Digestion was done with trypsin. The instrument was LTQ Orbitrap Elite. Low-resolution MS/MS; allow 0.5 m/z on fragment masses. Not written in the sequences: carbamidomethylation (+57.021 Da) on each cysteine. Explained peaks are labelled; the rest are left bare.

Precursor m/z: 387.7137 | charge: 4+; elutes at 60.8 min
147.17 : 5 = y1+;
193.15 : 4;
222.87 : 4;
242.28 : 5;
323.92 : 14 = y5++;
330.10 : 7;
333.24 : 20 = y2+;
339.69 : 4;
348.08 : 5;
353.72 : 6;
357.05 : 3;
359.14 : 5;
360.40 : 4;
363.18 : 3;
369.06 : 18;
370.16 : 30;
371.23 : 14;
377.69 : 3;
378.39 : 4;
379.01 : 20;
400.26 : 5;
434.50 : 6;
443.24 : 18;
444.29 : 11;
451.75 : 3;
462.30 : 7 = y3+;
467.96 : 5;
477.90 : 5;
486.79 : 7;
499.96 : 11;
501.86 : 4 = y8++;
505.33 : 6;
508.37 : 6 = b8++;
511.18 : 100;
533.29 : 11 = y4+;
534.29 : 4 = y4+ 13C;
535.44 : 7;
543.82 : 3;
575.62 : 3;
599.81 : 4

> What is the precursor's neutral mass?
1546.826 Da. Working: subtract the proton mass 1.00728 from the m/z, then multiply by 4.

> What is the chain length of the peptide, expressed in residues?
It contains 12 residues.

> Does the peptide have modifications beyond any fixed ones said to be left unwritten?
No, there is none to report.

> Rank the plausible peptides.
1. QRNFDKILAEWK | 99%

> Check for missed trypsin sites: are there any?
No cut occurred after R2 and K6, so the count is 2.